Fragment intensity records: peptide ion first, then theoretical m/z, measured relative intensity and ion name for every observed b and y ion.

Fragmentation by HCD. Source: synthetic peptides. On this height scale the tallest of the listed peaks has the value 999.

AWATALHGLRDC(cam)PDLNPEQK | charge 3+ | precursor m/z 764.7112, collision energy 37
147.113   316 = y1
258.124   999 = b2
275.171   368 = y2
329.161   187 = b3
404.214   61 = y3
430.208   68 = b4
501.267   922 = y4
614.330   32 = b6
615.310   158 = y5
676.830   33 = b12²⁺
686.320   39 = y11²⁺
728.394   135 = y6
771.372   164 = y13²⁺
782.870   157 = b14²⁺
808.410   31 = b8
839.412   44 = b15²⁺
839.902   283 = y14²⁺
896.433   219 = b16²⁺
896.444   219 = y15²⁺
931.963   69 = y16²⁺
940.473   77 = y8
944.960   34 = b17²⁺
982.486   104 = y17²⁺
1009.481   104 = b18²⁺
1018.005   194 = y18²⁺
1100.504   37 = y9
1541.738   43 = y13

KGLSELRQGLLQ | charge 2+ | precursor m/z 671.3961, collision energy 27
147.076   652 = y1
186.124   63 = b2
260.160   339 = y2
299.208   88 = b3
373.245   11 = y3
386.240   31 = b4
430.266   21 = y4
456.767   19 = b8²⁺
485.277   22 = b9²⁺
515.282   77 = b5
541.819   355 = b10²⁺
558.325   34 = y5
578.838   17 = y10²⁺
598.362   999 = b11²⁺
607.349   87 = y11²⁺
628.366   44 = b6
714.426   107 = y6
784.468   64 = b7
827.510   138 = y7
912.526   17 = b8
956.552   75 = y8
969.548   19 = b9
1043.584   211 = y9
1156.668   79 = y10
1195.716   224 = b11
1213.690   289 = y11

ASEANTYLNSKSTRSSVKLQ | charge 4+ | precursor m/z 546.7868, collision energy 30
147.076   999 = y1
159.076   478 = b2
260.160   409 = y2
288.119   233 = b3
359.156   51 = b4
378.559   16 = y10³⁺
388.255   177 = y3
407.570   25 = y11³⁺
445.584   80 = y12³⁺
459.772   46 = y8²⁺
483.279   250 = y13³⁺
503.288   187 = y9²⁺
537.634   307 = y14³⁺
567.336   134 = y10²⁺
571.316   322 = y15³⁺
609.330   256 = y16³⁺
610.852   352 = y11²⁺
633.009   346 = y17³⁺
661.388   35 = y6
667.873   918 = y12²⁺
676.024   62 = y18³⁺
705.034   34 = y19³⁺
724.415   918 = y13²⁺
805.947   583 = y14²⁺
856.471   365 = y15²⁺
913.492   144 = y16²⁺
949.010   58 = y17²⁺
1005.569   87 = y9

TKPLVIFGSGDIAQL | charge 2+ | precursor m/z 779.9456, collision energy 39
132.102   486 = y1
230.150   771 = b2
260.160   427 = y2
327.203   51 = b3
331.198   91 = y3
440.287   87 = b4
539.355   381 = b5
558.308   48 = b11²⁺
652.439   431 = b6
799.508   225 = b7
856.529   115 = b8
943.561   101 = b9
1115.609   999 = b11
1228.694   56 = b12
1299.731   62 = b13

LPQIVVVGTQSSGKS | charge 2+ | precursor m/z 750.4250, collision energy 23
211.144   136 = b2
234.145   33 = y2
291.166   102 = y3
339.203   389 = b3
378.198   76 = y4
452.287   470 = b4
465.230   121 = y5
551.355   502 = b5
593.289   57 = y6
645.357   196 = y13²⁺
650.424   400 = b6
693.883   999 = y14²⁺
697.904   144 = b14²⁺
749.492   424 = b7
751.358   732 = y8
806.513   72 = b8
850.427   480 = y9
907.561   29 = b9
949.495   568 = y10
1035.620   34 = b10
1048.563   550 = y11
1122.652   33 = b11
1161.647   214 = y12
1209.684   19 = b12
1266.705   45 = b13
1289.706   136 = y13

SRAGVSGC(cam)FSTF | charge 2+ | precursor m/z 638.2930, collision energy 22
166.086   402 = y1
267.134   999 = y2
354.166   82 = y3
388.179   54 = b8²⁺
461.714   76 = b9²⁺
471.267   147 = b5
501.234   67 = y4
505.230   81 = b10²⁺
775.352   198 = b8
805.319   65 = y7
922.420   374 = b9
1009.452   429 = b10
1110.500   141 = b11

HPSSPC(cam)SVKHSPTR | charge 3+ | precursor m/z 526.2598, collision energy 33
175.119   74 = y1
235.119   400 = b2
299.159   165 = y5²⁺
373.219   140 = y3
409.183   57 = b4
460.251   268 = y4
584.798   335 = y10²⁺
597.310   420 = y5
628.314   265 = y11²⁺
671.830   400 = y12²⁺
720.357   999 = y13²⁺
725.405   164 = y6
753.298   86 = b7
852.367   96 = b8
911.506   55 = y8
1168.589   86 = y10

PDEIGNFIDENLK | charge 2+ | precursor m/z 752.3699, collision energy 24
147.113   291 = y1
213.087   433 = b2
260.197   121 = y2
342.130   918 = b3
455.214   502 = b4
503.282   251 = y4
618.309   379 = y5
626.278   169 = b6
731.393   558 = y6
992.505   193 = y8
1001.457   166 = b9
1049.526   999 = y9
1162.610   249 = y10
1291.653   138 = y11

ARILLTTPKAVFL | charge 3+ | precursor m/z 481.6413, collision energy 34
132.102   999 = y1
228.146   115 = b2
279.170   478 = y2
334.726   42 = b6²⁺
337.715   154 = y6²⁺
341.230   136 = b3
454.314   622 = b4
533.343   616 = b10²⁺
567.398   571 = b5
577.371   185 = y5
582.877   217 = b11²⁺
656.411   61 = b12²⁺
668.445   373 = b6
674.424   446 = y6
769.493   786 = b7
775.471   55 = y7
994.641   65 = b9

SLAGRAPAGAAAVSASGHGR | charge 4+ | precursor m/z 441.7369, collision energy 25
175.119   16 = y1
201.123   294 = b2
232.140   19 = y2
257.130   23 = y5²⁺
272.160   25 = b3
278.664   8 = b6²⁺
292.649   41 = y6²⁺
327.190   44 = b7²⁺
336.165   150 = y7²⁺
369.199   37 = y3
385.699   161 = y8²⁺
391.219   16 = b9²⁺
421.217   119 = y9²⁺
426.221   115 = y4
426.738   17 = b10²⁺
427.222   36 = y15³⁺
456.736   72 = y10²⁺
462.257   36 = b11²⁺
497.775   18 = b12²⁺
498.262   178 = y17³⁺
513.253   214 = y5
520.765   46 = y12²⁺
521.941   999 = y18³⁺
556.320   26 = b6
559.636   17 = y19³⁺
584.290   180 = y6
671.322   495 = y7
770.390   128 = y8
781.432   17 = b9
841.427   53 = y9
852.469   21 = b10

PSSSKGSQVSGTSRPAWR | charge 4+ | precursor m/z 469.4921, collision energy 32
175.119   71 = y1
185.092   73 = b2
265.148   7 = y4²⁺
272.124   8 = b3
272.640   5 = b6²⁺
359.156   14 = b4
380.185   24 = b8²⁺
386.714   8 = y6²⁺
429.719   11 = b9²⁺
437.238   20 = y7²⁺
449.560   15 = b14³⁺
465.749   155 = y8²⁺
473.235   9 = b10²⁺
487.251   23 = b5
506.271   134 = y14³⁺
509.265   535 = y9²⁺
529.288   104 = y4
535.281   152 = y15³⁺
544.273   12 = b6
558.799   288 = y10²⁺
564.292   302 = y16³⁺
567.617   9 = b17³⁺
593.303   999 = y17³⁺
622.828   82 = y11²⁺
631.305   14 = b7
666.344   110 = y12²⁺
694.855   541 = y13²⁺
758.903   61 = y14²⁺
802.419   51 = y15²⁺